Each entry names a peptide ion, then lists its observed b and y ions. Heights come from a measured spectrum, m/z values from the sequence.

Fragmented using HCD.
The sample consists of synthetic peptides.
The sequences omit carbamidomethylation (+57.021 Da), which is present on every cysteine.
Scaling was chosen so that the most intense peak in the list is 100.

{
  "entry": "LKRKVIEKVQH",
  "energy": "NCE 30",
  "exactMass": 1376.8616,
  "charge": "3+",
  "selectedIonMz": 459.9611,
  "mass": [156.077, 256.153, 313.229, 369.771, 377.216, 383.204, 434.292, 498.340, 511.299, 526.382, 547.874, 568.849, 611.903, 625.451, 632.896, 640.341, 738.535],
  "abundance": [100, 11, 16, 42, 16, 16, 16, 21, 26, 16, 32, 16, 58, 16, 21, 32, 16],
  "annotation": ["y1", "y4^2+", "b5^2+", "b6^2+", "y6^2+", "y3", "b7^2+", "b8^2+", "y4", "b4", "b9^2+", "y9^2+", "b10^2+", "b5", "y10^2+", "y5", "b6"]
}

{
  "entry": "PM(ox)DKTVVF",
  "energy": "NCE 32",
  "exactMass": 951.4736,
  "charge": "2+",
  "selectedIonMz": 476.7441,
  "mass": [166.086, 245.095, 265.155, 295.136, 344.670, 360.122, 394.205, 428.218, 488.217, 589.265, 688.333, 708.393, 787.402, 855.428],
  "abundance": [100, 20, 31, 4, 23, 12, 10, 2, 29, 19, 37, 5, 12, 7],
  "annotation": ["y1", "b2", "y2", "b5^2+", "b6^2+", "b3", "b7^2+", "y7^2+", "b4", "b5", "b6", "y6", "b7", "y7"]
}

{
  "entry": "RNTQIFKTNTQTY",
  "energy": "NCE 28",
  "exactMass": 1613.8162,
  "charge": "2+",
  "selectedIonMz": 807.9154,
  "mass": [182.081, 271.151, 283.129, 372.199, 411.187, 500.258, 512.235, 552.301, 602.825, 613.342, 666.855, 717.378, 727.326, 760.410, 855.421, 888.505, 989.553, 1002.489, 1103.596, 1204.643],
  "abundance": [13, 5, 14, 8, 16, 32, 10, 6, 16, 83, 29, 29, 5, 100, 17, 60, 14, 19, 24, 14],
  "annotation": ["y1", "b2", "y2", "b3", "y3", "b4", "y4", "b9^2+", "b10^2+", "b5", "b11^2+", "b12^2+", "y6", "b6", "y7", "b7", "b8", "y8", "b9", "b10"]
}

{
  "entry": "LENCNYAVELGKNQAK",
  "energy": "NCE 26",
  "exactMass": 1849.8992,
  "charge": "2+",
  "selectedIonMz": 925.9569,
  "mass": [147.113, 218.150, 243.134, 346.208, 357.177, 460.251, 517.208, 588.346, 631.250, 645.368, 747.872, 758.452, 794.314, 804.894, 852.904, 865.351, 869.415, 887.495, 964.419, 986.563, 1057.600, 1093.462, 1206.546, 1220.663, 1334.706, 1494.737],
  "abundance": [5, 11, 15, 5, 10, 22, 11, 13, 4, 64, 18, 43, 30, 100, 13, 18, 22, 92, 18, 59, 82, 13, 6, 30, 17, 3],
  "annotation": ["y1", "y2", "b2", "y3", "b3", "y4", "b4", "y5", "b5", "y6", "y13^2+", "y7", "b6", "y14^2+", "b15^2+", "b7", "y15^2+", "y8", "b8", "y9", "y10", "b9", "b10", "y11", "y12", "y13"]
}

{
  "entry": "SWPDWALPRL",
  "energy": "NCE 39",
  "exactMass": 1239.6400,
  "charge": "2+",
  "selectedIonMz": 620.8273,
  "mass": [132.102, 274.119, 288.203, 371.171, 385.256, 484.272, 498.340, 555.280, 569.377, 755.456, 870.483, 967.536],
  "abundance": [6, 24, 2, 3, 35, 4, 26, 5, 52, 100, 65, 90],
  "annotation": ["y1", "b2", "y2", "b3", "y3", "y8^2+", "y4", "b9^2+", "y5", "y6", "y7", "y8"]
}

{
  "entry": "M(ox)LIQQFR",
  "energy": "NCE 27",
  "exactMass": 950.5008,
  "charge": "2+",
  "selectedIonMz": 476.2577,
  "mass": [175.119, 261.127, 289.656, 322.187, 346.198, 374.211, 450.246, 502.269, 578.305, 691.389, 804.473],
  "abundance": [9, 40, 2, 14, 6, 37, 25, 2, 94, 100, 14],
  "annotation": ["y1", "b2", "y4^2+", "y2", "y5^2+", "b3", "y3", "b4", "y4", "y5", "y6"]
}

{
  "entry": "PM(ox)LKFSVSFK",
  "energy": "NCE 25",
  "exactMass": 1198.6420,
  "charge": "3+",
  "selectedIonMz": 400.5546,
  "mass": [147.113, 240.644, 243.641, 245.095, 284.160, 294.181, 317.175, 357.695, 358.180, 360.691, 381.213, 410.225, 421.742, 453.741, 478.284, 480.282, 486.274, 527.276, 551.802, 567.314, 633.343, 714.382, 720.375, 819.443, 842.477, 906.475],
  "abundance": [53, 2, 5, 57, 3, 29, 33, 12, 31, 14, 98, 7, 14, 9, 28, 55, 31, 5, 79, 100, 5, 50, 7, 3, 12, 7],
  "annotation": ["y1", "y4^2+", "b4^2+", "b2", "y5^2+", "y2", "b5^2+", "y6^2+", "b3", "b6^2+", "y3", "b7^2+", "y7^2+", "b8^2+", "y8^2+", "y4", "b4", "b9^2+", "y9^2+", "y5", "b5", "y6", "b6", "b7", "y7", "b8"]
}

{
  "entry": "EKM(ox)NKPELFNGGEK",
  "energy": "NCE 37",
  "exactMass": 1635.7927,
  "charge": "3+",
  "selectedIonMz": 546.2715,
  "mass": [147.113, 258.145, 276.155, 333.177, 382.701, 390.198, 405.180, 437.210, 495.748, 504.241, 559.796, 616.817, 651.310, 681.330, 690.335, 744.371, 764.394, 893.436, 990.489, 1118.584],
  "abundance": [66, 26, 10, 19, 2, 65, 4, 9, 24, 80, 10, 3, 93, 3, 13, 4, 57, 31, 100, 4],
  "annotation": ["y1", "b2", "y2", "y3", "y7^2+", "y4", "b3", "b7^2+", "y9^2+", "y5", "y10^2+", "y11^2+", "y6", "b12^2+", "y12^2+", "b6", "y7", "y8", "y9", "y10"]
}

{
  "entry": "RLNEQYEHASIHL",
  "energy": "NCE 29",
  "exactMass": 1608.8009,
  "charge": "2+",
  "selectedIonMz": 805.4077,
  "mass": [269.161, 382.245, 469.277, 535.754, 540.314, 571.273, 614.789, 671.331, 677.373, 739.860, 933.442, 1070.501, 1141.538, 1228.571, 1341.655],
  "abundance": [100, 11, 7, 14, 9, 17, 61, 16, 8, 67, 22, 14, 21, 17, 80],
  "annotation": ["y2", "y3", "y4", "b8^2+", "y5", "b9^2+", "b10^2+", "b11^2+", "y6", "b12^2+", "b7", "b8", "b9", "b10", "b11"]
}

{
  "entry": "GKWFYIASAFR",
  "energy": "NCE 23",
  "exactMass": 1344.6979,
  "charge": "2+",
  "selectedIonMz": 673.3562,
  "mass": [175.119, 186.124, 322.187, 372.203, 393.224, 480.257, 519.271, 551.294, 580.798, 644.846, 664.378, 682.335, 795.419, 827.441, 866.456, 953.488, 974.509, 1024.525, 1160.589, 1171.594],
  "abundance": [7, 100, 6, 49, 9, 31, 41, 48, 22, 8, 69, 30, 22, 74, 14, 3, 72, 2, 80, 3],
  "annotation": ["y1", "b2", "y2", "b3", "y3", "y4", "b4", "y5", "y9^2+", "y10^2+", "y6", "b5", "b6", "y7", "b7", "b8", "y8", "b9", "y9", "b10"]
}

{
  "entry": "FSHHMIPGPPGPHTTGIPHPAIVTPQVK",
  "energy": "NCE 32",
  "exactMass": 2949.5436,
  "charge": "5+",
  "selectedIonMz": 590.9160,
  "mass": [147.113, 246.181, 255.116, 320.637, 372.167, 374.240, 377.179, 425.705, 454.216, 471.293, 476.795, 509.226, 545.324, 551.269, 572.340, 593.851, 598.340, 617.348, 640.266, 649.699, 671.409, 678.904, 682.049, 701.057, 723.027, 729.427, 733.408, 753.350, 760.721, 771.102, 779.951, 784.493, 826.394, 827.427, 848.481, 855.530, 860.469, 882.936, 897.007, 907.424, 925.518, 952.583, 974.044, 1051.081, 1089.641, 1186.694],
  "abundance": [21, 16, 3, 27, 13, 2, 39, 2, 4, 48, 69, 49, 3, 2, 23, 15, 2, 1, 100, 21, 31, 3, 54, 32, 2, 6, 83, 53, 2, 2, 7, 35, 5, 2, 2, 20, 3, 9, 3, 8, 3, 69, 10, 2, 3, 7],
  "annotation": ["y1", "y2", "b4^2+", "b5^2+", "b3", "y3", "b6^2+", "b7^2+", "b8^2+", "y4", "y9^2+", "b4", "y10^2+", "b10^2+", "y5", "y11^2+", "y17^3+", "y18^3+", "b5", "y19^3+", "y6", "y13^2+", "y20^3+", "y21^3+", "b21^3+", "y14^2+", "y22^3+", "b6", "b22^3+", "y23^3+", "y15^2+", "y7", "b16^2+", "b24^3+", "y16^2+", "y8", "y25^3+", "b17^2+", "y17^2+", "b8", "y18^2+", "y9", "y19^2+", "y21^2+", "y10", "y11"]
}

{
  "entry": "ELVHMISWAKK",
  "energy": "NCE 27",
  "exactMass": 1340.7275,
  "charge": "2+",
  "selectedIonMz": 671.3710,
  "mass": [147.113, 243.134, 275.208, 342.202, 346.245, 479.261, 500.773, 532.324, 550.308, 598.318, 606.850, 610.302, 619.356, 723.386, 732.440, 810.418, 863.481, 996.497, 1000.540, 1067.534, 1099.608, 1195.629],
  "abundance": [42, 44, 22, 6, 8, 25, 100, 6, 56, 11, 19, 25, 25, 22, 33, 11, 56, 6, 53, 22, 17, 14],
  "annotation": ["y1", "b2", "y2", "b3", "y3", "b4", "y8^2+", "y4", "y9^2+", "b10^2+", "y10^2+", "b5", "y5", "b6", "y6", "b7", "y7", "b8", "y8", "b9", "y9", "b10"]
}

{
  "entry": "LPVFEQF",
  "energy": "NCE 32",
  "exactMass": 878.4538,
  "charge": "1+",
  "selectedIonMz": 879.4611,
  "mass": [166.086, 211.144, 294.145, 310.213, 457.281, 586.324, 714.382, 766.377],
  "abundance": [24, 87, 49, 100, 74, 64, 29, 29],
  "annotation": ["y1", "b2", "y2", "b3", "b4", "b5", "b6", "y6"]
}

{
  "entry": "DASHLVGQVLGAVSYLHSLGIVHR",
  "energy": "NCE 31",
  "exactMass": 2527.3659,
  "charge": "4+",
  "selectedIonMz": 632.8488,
  "mass": [175.119, 187.071, 312.178, 404.701, 411.162, 411.246, 454.235, 459.767, 460.930, 510.777, 516.309, 524.246, 524.330, 539.288, 541.311, 581.352, 597.841, 623.315, 641.357, 680.336, 690.891, 694.436, 726.410, 754.920, 781.468, 808.395, 811.462, 860.996, 907.463, 918.527, 1020.547, 1031.611, 1194.674, 1281.706],
  "abundance": [9, 1, 6, 17, 5, 8, 13, 12, 2, 2, 6, 12, 2, 4, 2, 11, 7, 17, 31, 7, 19, 6, 14, 100, 17, 44, 25, 3, 33, 16, 1, 5, 2, 2],
  "annotation": ["y1", "b2", "y2", "b8^2+", "b4", "y3", "b9^2+", "y8^2+", "y12^3+", "b10^2+", "y9^2+", "b5", "y4", "b11^2+", "y15^3+", "y5", "y10^2+", "b6", "y11^2+", "b7", "y12^2+", "y6", "y13^2+", "y14^2+", "y7", "b8", "y15^2+", "y16^2+", "b9", "y8", "b10", "y9", "y10", "y11"]
}